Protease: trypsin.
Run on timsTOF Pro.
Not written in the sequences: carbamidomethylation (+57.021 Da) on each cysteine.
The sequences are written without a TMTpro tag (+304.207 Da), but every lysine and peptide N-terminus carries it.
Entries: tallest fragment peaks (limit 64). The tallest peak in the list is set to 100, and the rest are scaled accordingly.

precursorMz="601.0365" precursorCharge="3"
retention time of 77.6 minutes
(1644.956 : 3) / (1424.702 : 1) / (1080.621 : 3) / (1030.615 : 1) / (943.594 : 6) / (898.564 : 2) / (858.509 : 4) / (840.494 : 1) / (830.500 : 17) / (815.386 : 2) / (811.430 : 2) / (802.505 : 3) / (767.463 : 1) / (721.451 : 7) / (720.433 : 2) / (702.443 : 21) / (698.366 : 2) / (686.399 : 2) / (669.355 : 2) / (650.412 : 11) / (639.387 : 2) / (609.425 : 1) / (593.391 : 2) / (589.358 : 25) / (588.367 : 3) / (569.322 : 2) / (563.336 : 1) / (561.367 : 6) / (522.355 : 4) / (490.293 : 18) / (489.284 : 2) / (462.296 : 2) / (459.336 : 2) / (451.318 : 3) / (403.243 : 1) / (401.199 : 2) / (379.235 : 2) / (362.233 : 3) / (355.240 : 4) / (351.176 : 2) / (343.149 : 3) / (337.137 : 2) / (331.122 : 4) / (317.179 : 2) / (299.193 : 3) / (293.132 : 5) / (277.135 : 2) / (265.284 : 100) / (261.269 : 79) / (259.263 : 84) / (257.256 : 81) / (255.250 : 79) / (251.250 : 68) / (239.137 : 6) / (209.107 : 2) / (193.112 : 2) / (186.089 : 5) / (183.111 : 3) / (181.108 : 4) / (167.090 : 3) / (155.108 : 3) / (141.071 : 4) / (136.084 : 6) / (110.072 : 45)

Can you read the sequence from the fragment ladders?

Precursor m/z 601.0365 at 3+ works out to 1800.088 Da neutral mass.

y ladder, read from the C-terminal end, beginning with water plus a proton (19.018):
y1 451.318: +432.300 = K(+304.21)
y2 522.355: +71.037 = A
y3 593.391: +71.036 = A
y4 650.412: +57.021 = G
y5 721.451: +71.039 = A
y6 858.509: +137.058 = H
From the last y ion to the intact peptide (MH+): 942.59 = residues left unassigned

b ladder, read from the N-terminal end, beginning with a proton (1.007):
b1 362.233: +361.226 = G with the terminal +304.21
b2 490.293: +128.060 = Q
b3 589.358: +99.065 = V
b4 702.443: +113.085 = L/I
b5 830.500: +128.057 = Q
b6 943.594: +113.094 = L/I

The peptide comes out as GQVLQLHAGAAK, calculated mass 1800.087 Da. The masses do not tell L from I, so that choice is not read from the ladders.

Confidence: high
Ion assignments:
imm. H 110.072
b1 362.233
y1 451.318
a2 462.296
b2 490.293
y2 522.355
a3 561.367
b3 589.358
y3 593.391
y4 650.412
b4 702.443
y11++ 720.433
y5 721.451
a5 802.505
b5 830.500
y6 858.509
b6 943.594